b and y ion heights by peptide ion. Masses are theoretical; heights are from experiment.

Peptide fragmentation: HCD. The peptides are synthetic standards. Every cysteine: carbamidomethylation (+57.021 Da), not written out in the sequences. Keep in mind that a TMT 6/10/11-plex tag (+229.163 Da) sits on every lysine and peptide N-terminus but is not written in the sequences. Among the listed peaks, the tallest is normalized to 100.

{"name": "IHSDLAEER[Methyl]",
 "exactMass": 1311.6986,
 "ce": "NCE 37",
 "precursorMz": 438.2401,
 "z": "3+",
 "mz_values": [189.135, 240.660, 284.176, 318.177, 341.690, 343.254, 398.232, 433.750, 447.220, 480.313, 485.733, 518.257, 567.345, 631.341, 682.372, 746.368, 795.456, 833.400],
 "intensity_values": [42, 58, 20, 46, 100, 86, 5, 1, 33, 31, 1, 65, 2, 33, 25, 15, 2, 11],
 "assignment": ["y1", "b2++", "b3++", "y2", "b4++", "b1", "b5++", "b6++", "y3", "b2", "y8++", "y4", "b3", "y5", "b4", "y6", "b5", "y7"]}

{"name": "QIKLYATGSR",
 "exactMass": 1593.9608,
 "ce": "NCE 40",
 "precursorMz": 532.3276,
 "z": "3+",
 "mz_values": [175.119, 262.151, 319.172, 358.229, 414.789, 420.220, 471.331, 491.257, 552.863, 562.835, 588.381, 619.377, 638.905, 654.321, 710.932, 767.405, 828.571, 941.655, 1124.662, 1237.747],
 "intensity_values": [100, 7, 13, 86, 77, 18, 93, 32, 75, 27, 47, 41, 21, 39, 34, 30, 3, 2, 5, 7],
 "assignment": ["y1", "y2", "y3", "b1", "b3++", "y4", "b4++", "y5", "b5++", "y8++", "b6++", "y9++", "b7++", "y6", "b9++", "y7", "b3", "b4", "y8", "y9"]}

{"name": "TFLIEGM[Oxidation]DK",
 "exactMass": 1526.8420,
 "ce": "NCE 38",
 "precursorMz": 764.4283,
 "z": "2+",
 "mz_values": [331.218, 376.276, 478.286, 491.303, 591.370, 638.338, 695.360, 704.454, 824.402, 833.497, 890.518, 937.486, 1050.570, 1152.581, 1197.639],
 "intensity_values": [63, 100, 79, 20, 95, 1, 7, 44, 4, 30, 9, 2, 1, 2, 1],
 "assignment": ["b1", "y1", "b2", "y2", "b3", "y3", "y4", "b4", "y5", "b5", "b6", "y6", "y7", "b8", "y8"]}

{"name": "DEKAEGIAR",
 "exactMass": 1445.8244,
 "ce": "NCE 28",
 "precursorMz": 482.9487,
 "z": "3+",
 "mz_values": [175.119, 246.156, 345.197, 416.262, 451.771, 474.240, 487.303, 516.292, 544.803, 545.304, 551.825, 601.345, 616.341, 636.864],
 "intensity_values": [100, 7, 21, 30, 12, 21, 22, 34, 76, 37, 39, 79, 9, 68],
 "assignment": ["y1", "y2", "b1", "y4", "b4++", "b2", "y7++", "b5++", "b6++", "y5", "y8++", "b7++", "y6", "b8++"]}

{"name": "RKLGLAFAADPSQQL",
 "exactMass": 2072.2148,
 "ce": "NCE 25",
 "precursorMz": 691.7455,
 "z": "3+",
 "mz_values": [132.102, 260.160, 388.219, 549.382, 572.304, 622.916, 658.434, 693.953, 751.466, 799.993, 843.509, 907.538, 971.567],
 "intensity_values": [1, 11, 2, 1, 13, 2, 3, 9, 100, 4, 27, 43, 3],
 "assignment": ["y1", "y2", "y3", "b6++", "y5", "b7++", "b8++", "b9++", "b10++", "b11++", "b12++", "b13++", "b14++"]}

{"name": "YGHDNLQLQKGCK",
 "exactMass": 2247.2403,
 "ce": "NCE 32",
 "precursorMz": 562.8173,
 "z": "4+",
 "mz_values": [294.161, 351.674, 376.276, 408.696, 450.255, 465.238, 475.797, 529.267, 536.306, 539.826, 552.647, 585.809, 587.314, 593.328, 596.368, 660.397, 702.341, 716.939, 773.961, 816.384, 831.474, 929.468],
 "intensity_values": [14, 36, 32, 93, 7, 39, 39, 39, 7, 71, 4, 7, 11, 21, 100, 75, 7, 21, 11, 7, 18, 7],
 "assignment": ["b3++", "b4++", "y1", "b5++", "b2", "b6++", "y4++", "b7++", "y2", "y5++", "b10+++", "b8++", "b3", "y3", "y6++", "y7++", "b4", "y8++", "y9++", "b5", "y10++", "b6"]}

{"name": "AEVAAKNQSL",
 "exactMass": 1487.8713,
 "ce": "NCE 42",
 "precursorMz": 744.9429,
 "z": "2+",
 "mz_values": [219.134, 301.207, 430.250, 514.829, 529.318, 530.322, 571.850, 600.355, 635.880, 671.393, 679.396, 818.493, 889.530, 960.568, 1059.636, 1188.679],
 "intensity_values": [2, 44, 100, 16, 55, 7, 24, 71, 19, 42, 8, 17, 19, 17, 10, 8],
 "assignment": ["y2", "b1", "b2", "b6++", "b3", "y8++", "b7++", "b4", "b8++", "b5", "b9++", "y5", "y6", "y7", "y8", "y9"]}